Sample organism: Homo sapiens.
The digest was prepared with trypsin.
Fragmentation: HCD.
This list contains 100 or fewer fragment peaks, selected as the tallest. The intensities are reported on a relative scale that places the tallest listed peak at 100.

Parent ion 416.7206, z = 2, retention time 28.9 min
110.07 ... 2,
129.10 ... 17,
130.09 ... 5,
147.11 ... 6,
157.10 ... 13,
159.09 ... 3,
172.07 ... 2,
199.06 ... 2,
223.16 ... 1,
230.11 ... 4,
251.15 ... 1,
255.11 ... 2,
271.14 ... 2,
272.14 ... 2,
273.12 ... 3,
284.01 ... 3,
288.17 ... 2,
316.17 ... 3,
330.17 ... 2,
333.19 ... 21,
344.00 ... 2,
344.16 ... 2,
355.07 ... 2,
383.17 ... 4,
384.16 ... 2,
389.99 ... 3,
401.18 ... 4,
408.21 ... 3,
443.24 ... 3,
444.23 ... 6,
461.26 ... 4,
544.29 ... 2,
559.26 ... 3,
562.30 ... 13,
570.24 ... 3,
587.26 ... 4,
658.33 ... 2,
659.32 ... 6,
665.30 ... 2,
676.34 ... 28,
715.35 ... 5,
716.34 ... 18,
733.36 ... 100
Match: VGNTQWK - 99%
Modifications: none
Calculated monoisotopic mass: 831.4239 Da
Error: +3.3 ppm
Bonds covered: 6 of 6
Source protein: Carbohydrate sulfotransferase 10 (CHST10, O43529)
Protein positions: 129-135
Protein's organism: Homo sapiens
Neutral mass: 831.427 Da
Residues whose order the peaks leave open: none
Annotated peaks: a2 = 129.10; y1-NH3 = 130.09; y1 = 147.11; b2 = 157.10; immonium W = 159.09; internal-GN = 172.07; internal-TQ = 230.11; internal-GNT-H2O = 255.11; b3 = 271.14; internal-GNT = 273.12; y2-NH3 = 316.17; y2 = 333.19; internal-NTQ = 344.16; internal-GNTQ = 401.18; precursor-NH3++ = 408.21; y3-H2O = 443.24; y3-NH3 = 444.23; y3 = 461.26; y4-H2O = 544.29; y4 = 562.30; y5-H2O = 658.33; y5-NH3 = 659.32; y5 = 676.34; y6-H2O = 715.35; y6-NH3 = 716.34; y6 = 733.36